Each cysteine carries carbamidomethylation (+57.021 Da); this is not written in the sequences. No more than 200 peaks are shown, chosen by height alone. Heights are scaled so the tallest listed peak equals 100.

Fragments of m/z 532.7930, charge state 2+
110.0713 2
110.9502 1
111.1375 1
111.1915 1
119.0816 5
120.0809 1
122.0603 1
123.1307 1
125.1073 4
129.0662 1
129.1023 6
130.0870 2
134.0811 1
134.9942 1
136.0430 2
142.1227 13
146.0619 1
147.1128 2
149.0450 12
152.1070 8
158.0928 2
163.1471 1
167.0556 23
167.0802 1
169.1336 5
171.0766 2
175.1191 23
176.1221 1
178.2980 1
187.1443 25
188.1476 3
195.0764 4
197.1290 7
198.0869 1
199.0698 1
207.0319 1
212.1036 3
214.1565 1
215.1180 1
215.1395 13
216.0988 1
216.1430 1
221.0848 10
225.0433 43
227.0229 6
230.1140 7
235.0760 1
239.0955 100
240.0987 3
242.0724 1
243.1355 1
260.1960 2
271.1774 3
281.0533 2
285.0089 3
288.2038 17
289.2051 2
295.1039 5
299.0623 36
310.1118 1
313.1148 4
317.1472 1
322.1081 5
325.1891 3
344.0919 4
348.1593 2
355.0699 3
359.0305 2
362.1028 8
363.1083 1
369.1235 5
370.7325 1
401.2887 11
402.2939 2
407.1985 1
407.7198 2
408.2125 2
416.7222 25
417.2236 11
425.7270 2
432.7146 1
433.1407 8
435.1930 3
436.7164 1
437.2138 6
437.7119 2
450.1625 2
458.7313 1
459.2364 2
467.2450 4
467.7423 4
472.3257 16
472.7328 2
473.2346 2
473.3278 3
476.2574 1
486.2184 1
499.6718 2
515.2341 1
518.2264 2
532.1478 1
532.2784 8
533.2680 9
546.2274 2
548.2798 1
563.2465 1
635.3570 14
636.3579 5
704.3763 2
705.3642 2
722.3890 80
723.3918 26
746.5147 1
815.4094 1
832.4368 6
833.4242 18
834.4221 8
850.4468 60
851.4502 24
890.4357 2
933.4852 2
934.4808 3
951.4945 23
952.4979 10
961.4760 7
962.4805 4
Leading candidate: LTQSM[+31.9898]AIIR
ID confidence: highly likely
Mods: dioxidation on M5 | Theoretical neutral mass: 1063.5696 Da | Precursor error: +1.8 ppm | Share of listed intensity explained: 53% | Backbone bonds with an ion: 8 of 8 | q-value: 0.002 | Protein match: Glutathione S-transferase class-mu 26 kDa isozyme (P08515) | Protein positions: 65-73 | Measured neutral mass: 1063.571 Da
Fragment assignments: y(1)-NH3+ 158.0928; y(1)+ 175.1191; y(1)+ isotope 176.1221; a(2)+ 187.1443; a(2)+ isotope 188.1476; b(2)-H2O+ 197.1290; int(QS-H2O) 198.0869; int(TQ-H2O) 212.1036; b(2)+ 215.1395; int(QS) 216.0988; b(2)+ isotope 216.1430; int(TQ) 230.1140; int(M[+31.9898]A) 235.0760; y(2)-NH3+ 271.1774; y(2)+ 288.2038; y(2)+ isotope 289.2051; int(TQS) 317.1472; int(SM[+31.9898]A) 322.1081; b(3)-H2O+ 325.1891; int(M[+31.9898]AI) 348.1593; y(3)+ 401.2887; y(3)+ isotope 402.2939; y(7)-H2O++ 416.7222; y(7)-H2O++ isotope 417.2236; y(7)++ 425.7270; int(SM[+31.9898]AI) 435.1930; y(8)-H2O++ 467.2450; y(8)-NH3++ 467.7423; y(4)+ 472.3257; y(4)+ isotope 473.3278; y(5)+ 635.3570; y(5)+ isotope 636.3579; y(6)-H2O+ 704.3763; y(6)-NH3+ 705.3642; y(6)+ 722.3890; y(6)+ isotope 723.3918; y(7)-H2O+ 832.4368; y(7)-NH3+ 833.4242; y(7)-NH3+ isotope 834.4221; y(7)+ 850.4468; y(7)+ isotope 851.4502; y(8)-H2O+ 933.4852; y(8)+ 951.4945; y(8)+ isotope 952.4979

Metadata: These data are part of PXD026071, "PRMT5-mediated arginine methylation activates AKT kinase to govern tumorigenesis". Organism of origin: Homo sapiens. Sample conditions: strain: HEK293T; material: cells; genotype: HA-AKT1 overexpression; time: 48 h post transfection; extract: HA immunoprecipitation, AKT1 gel band. Peptides were generated by digestion with trypsin. Instrument: Orbitrap Fusion Lumos (fragmentation by HCD).